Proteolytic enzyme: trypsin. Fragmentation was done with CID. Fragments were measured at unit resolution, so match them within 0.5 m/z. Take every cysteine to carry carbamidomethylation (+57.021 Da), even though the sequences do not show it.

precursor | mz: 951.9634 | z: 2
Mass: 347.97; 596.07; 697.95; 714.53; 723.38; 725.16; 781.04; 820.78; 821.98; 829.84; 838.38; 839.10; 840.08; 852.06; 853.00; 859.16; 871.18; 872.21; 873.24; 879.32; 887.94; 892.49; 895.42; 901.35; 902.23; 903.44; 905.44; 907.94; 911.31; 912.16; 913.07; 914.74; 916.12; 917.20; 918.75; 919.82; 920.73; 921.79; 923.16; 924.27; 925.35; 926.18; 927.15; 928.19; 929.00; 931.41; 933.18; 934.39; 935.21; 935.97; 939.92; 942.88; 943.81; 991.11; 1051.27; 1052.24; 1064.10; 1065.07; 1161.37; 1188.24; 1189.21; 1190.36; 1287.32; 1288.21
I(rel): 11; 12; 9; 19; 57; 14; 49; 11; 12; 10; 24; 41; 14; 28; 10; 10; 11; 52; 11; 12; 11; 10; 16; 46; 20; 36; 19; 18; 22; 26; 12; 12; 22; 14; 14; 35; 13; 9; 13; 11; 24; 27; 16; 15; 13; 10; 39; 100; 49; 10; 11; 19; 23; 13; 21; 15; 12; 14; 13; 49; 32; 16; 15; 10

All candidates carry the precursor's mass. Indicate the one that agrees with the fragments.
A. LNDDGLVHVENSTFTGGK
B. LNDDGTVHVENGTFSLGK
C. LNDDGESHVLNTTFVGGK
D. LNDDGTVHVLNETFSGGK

D fits best. Number of matched b and y ions: 7 for A, 9 for B, 6 for C and 15 for D.

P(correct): 0.99
Fragment ions: 723.38 y14++, 781.04 y15++, 1188.24 y11, 839.10 y8, 933.18 b9-H2O, 1189.21 y11 13C, 852.06 b8, 838.38 y16++, 1051.27 y10, 942.88 prec-H2O++, 895.42 y17++, 1052.24 y10 13C, 1287.32 y12, 725.16 y7, 840.08 y8 13C, 1161.37 b11-NH3, 596.07 y6, 1064.10 b10, 347.97 y4, 1288.21 y12 13C, 853.00 b8 13C, 697.95 b7-NH3